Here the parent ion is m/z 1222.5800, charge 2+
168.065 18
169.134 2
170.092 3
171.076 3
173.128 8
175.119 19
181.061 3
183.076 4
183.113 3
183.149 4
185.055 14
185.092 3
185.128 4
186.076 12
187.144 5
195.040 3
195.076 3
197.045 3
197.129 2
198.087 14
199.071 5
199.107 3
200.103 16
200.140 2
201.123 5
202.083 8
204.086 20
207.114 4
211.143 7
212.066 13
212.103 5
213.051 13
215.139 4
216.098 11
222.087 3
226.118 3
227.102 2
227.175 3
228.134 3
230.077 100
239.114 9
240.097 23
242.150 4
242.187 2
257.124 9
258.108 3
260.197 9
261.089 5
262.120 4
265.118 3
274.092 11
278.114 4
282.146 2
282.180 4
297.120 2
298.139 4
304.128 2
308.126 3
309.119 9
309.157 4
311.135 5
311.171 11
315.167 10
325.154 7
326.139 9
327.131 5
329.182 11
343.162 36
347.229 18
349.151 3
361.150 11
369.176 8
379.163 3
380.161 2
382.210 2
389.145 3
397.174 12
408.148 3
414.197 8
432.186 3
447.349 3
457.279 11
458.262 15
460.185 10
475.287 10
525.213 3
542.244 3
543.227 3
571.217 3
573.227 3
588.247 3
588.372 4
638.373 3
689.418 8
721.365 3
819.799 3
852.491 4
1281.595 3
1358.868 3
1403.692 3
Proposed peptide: DNLAQQSFNMEQANYTIQSLK as its M+1 isotope [fair, 75%]
Neutral mass: 2443.145 Da (M+1 peak)
Fragment assignments:
* 202.08 = a2+
* 212.07 = b2-H2O+
* 213.05 = b2-NH3+
* 230.08 = b2+
* 242.19 = y2-H2O+
* 260.20 = y2+
* 311.17 = int. IQS-H2O
* 315.17 = a3+
* 325.15 = b3-H2O+
* 326.14 = b3-NH3+
* 329.18 = int. IQS
* 343.16 = b3+
* 347.23 = y3+
* 349.15 = int. SFN
* 361.15 = int. NYT-H2O
* 379.16 = int. NYT
* 397.17 = b4-NH3+
* 414.20 = b4+
* 457.28 = y4-H2O+
* 458.26 = y4-NH3+
* 460.19 = int. MEQA
* 475.29 = y4+
* 588.37 = y5+
* 689.42 = y6+

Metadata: This sample is of Homo sapiens origin. Recorded for this sample: material: urinary exosomes. The enzyme used for digestion was trypsin. The fragmentation method was HCD.